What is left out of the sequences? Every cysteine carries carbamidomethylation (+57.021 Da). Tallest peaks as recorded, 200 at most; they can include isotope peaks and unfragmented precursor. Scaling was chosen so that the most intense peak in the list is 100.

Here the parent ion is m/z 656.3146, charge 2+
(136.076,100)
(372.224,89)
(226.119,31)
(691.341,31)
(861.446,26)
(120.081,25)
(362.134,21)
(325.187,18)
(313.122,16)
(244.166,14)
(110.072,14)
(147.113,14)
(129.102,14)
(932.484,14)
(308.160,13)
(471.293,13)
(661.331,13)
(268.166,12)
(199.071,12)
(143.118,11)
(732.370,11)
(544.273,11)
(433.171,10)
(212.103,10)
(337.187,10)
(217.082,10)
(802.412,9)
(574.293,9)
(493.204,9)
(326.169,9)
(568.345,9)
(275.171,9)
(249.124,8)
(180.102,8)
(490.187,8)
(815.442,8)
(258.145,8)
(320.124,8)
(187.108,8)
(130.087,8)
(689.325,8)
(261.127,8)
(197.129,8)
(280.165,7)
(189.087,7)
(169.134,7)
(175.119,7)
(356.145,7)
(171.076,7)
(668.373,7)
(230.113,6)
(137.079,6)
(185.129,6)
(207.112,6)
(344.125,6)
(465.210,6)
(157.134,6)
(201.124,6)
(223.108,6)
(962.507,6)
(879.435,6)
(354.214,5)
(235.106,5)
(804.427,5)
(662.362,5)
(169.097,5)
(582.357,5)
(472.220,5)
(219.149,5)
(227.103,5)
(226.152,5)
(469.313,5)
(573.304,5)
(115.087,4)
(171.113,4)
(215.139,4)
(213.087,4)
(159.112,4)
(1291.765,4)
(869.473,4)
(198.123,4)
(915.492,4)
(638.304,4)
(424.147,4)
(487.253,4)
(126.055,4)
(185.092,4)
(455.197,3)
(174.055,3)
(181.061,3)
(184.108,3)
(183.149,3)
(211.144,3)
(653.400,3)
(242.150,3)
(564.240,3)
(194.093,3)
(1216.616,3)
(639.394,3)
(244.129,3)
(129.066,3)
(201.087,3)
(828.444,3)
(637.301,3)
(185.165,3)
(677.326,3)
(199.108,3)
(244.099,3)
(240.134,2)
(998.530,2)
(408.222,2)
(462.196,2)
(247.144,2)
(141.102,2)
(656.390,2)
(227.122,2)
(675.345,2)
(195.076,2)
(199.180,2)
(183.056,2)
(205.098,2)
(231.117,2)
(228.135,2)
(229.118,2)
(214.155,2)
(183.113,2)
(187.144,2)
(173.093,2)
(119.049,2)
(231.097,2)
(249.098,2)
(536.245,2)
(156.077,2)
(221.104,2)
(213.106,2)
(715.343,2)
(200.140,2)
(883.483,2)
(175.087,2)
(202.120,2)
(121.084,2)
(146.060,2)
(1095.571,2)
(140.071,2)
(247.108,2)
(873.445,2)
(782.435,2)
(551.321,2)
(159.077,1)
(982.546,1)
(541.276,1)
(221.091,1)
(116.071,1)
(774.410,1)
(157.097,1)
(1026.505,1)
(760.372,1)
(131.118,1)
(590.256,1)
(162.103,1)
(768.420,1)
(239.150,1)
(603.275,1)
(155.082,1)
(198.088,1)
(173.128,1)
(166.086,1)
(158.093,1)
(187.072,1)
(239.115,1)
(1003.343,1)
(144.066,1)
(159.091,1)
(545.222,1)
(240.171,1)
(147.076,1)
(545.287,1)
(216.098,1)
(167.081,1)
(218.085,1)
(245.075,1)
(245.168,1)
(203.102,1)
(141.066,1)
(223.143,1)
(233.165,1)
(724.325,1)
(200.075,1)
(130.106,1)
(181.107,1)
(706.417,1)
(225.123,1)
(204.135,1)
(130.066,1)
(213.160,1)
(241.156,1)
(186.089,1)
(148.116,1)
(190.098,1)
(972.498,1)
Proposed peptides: {"ESYAGIFGDPQK": "confident"}
Monoisotopic mass: 1310.6143 Da | Intensity explained: 46% | Cleavages seen: 10 of 11 | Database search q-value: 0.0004 | Order not shown by the fragments: E1-S2
Interpreted peaks: 147.113 = y1, 275.171 = y2, 372.224 = y3, 487.253 = y4, 544.273 = y5, 691.341 = y6, 804.427 = y7, 861.446 = y8, 932.484 = y9, 217.082 = b2, 129.102 = y1-H2O, 130.087 = y1-NH3, 258.145 = y2-NH3, 354.214 = y3-H2O, 199.071 = b2-H2O, 362.134 = b3-H2O, 433.171 = b4-H2O, 603.275 = b6-H2O, 189.087 = a2, 129.066 = internal AG, 143.118 = internal GI-CO, 171.113 = internal GI, 185.092 = internal DP-CO, 198.123 = internal PQ-CO, 205.098 = internal FG, 207.112 = internal YA-CO, 213.087 = internal DP, 226.119 = internal PQ, 235.106 = internal YA, 242.150 = internal AGI, 320.124 = internal FGD, 120.081 = immonium F, 136.076 = immonium Y, 121.084 = immonium F M+1, 130.106 = y1-H2O M+1, 137.079 = immonium Y M+1, 148.116 = y1 M+1, 200.075 = b2-H2O M+1, 218.085 = b2 M+1, 227.122 = internal PQ M+1

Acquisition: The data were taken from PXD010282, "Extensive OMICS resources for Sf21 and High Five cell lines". Species in the dataset: Spodoptera frugiperda and Trichoplusia ni. Experimental condition: strain: Sf21; material: cells; extract: tryptic peptides, high pH reversed-phase prefractionated; method: MaxQuant Andromeda peak list, HCD FTMS. The enzyme used for digestion was trypsin. Fragment m/z values are singly charged equivalents where a charge could be assigned, and as recorded otherwise.